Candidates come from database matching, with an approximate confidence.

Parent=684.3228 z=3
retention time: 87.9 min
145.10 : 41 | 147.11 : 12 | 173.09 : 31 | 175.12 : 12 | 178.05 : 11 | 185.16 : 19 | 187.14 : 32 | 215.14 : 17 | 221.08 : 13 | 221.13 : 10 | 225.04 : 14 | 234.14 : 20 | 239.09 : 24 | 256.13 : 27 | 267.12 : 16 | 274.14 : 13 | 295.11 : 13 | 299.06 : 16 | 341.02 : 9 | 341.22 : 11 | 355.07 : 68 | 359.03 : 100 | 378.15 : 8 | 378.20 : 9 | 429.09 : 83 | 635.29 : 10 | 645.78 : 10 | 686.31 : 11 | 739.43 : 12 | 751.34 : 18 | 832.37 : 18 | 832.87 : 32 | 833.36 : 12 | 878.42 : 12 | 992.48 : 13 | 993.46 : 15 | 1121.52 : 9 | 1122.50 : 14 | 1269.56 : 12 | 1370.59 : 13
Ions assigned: 147.11 [y1], 234.14 [y2], 878.42 [y7], 993.46 [y8], 1122.50 [y9], 1269.56 [y10], 635.29 [y10++], 751.34 [y12++], 832.87 [y13++], 173.09 [b2], 274.14 [b3], 256.13 [b3-H2O], 686.31 [b12-NH3++], 145.10 [a2], 378.20 [int(TIY)]
Peptide matches:
1. TATIYMTFEN[Deamidated]SKEWNSK: 80%
2. TATIYMTFENSKEWN[Deamidated]SK: 15%

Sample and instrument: The sample was taken from Bacillus atrophaeus ATCC 9372. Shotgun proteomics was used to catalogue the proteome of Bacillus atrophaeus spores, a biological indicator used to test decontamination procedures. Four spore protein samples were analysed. Sample conditions: strain: ATCC 9372; material: spores; extract: SDS-PAGE single band, trypsin digest. Proteolytic enzyme: trypsin. Run on Q Exactive HF.